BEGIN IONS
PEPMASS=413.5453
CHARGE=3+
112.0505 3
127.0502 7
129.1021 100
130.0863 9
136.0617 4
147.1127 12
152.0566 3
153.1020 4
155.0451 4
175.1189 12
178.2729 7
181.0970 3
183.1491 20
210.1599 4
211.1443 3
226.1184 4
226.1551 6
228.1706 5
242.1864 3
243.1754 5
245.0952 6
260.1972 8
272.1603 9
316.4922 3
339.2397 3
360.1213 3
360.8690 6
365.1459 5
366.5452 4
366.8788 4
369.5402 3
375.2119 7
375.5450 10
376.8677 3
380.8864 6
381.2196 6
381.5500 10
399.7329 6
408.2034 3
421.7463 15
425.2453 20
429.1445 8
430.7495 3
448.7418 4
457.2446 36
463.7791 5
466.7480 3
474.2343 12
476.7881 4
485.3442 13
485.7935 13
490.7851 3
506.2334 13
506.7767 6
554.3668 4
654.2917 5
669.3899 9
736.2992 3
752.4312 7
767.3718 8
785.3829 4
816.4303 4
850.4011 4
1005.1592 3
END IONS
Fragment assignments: y1-H2O (129.10), y1-NH3 (130.09), y1 (147.11), b2-H2O (210.16), b2-NH3 (211.14), b2 (228.17), y2-H2O (242.19), y4^2 (243.18), y2 (260.20), internal PKL (339.24), internal PM[+15.9949]D (360.12), prec-H3PO4^3 (380.89), prec-H3PO4^3 iso1 (381.22), y8-H3PO4^2 (457.24), y8-CH4SO^2 (474.23), y4 (485.34), y8^2 (506.23), y9-H3PO4^2 (506.78), y5-H3PO4 (554.37), y6-H3PO4 (669.39), y6 (767.37), y7-H3PO4 (816.43), y7-CH4SO (850.40)
Likeliest peptide: KVPM[+15.9949]DS[+79.9663]PKLK 0.99
Modified residues: oxidation on M4 and phosphorylation on S6
Chemical formula: C51H92N13O18PS
Monoisotopic mass: 1237.6142 Da
Mass error: -0.1 ppm
Intensity explained: 52%
Neutral mass: 1237.614 Da
Order not shown by the fragments: K1-V2, P3-M4, D5-S6, P7-K8

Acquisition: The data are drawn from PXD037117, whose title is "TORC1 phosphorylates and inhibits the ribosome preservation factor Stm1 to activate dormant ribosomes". The study's record names Saccharomyces cerevisiae and Homo sapiens. The sample: extract: phosphopeptides (Fe(III)-IMAC enrichment). Source instrument: Orbitrap Fusion Lumos.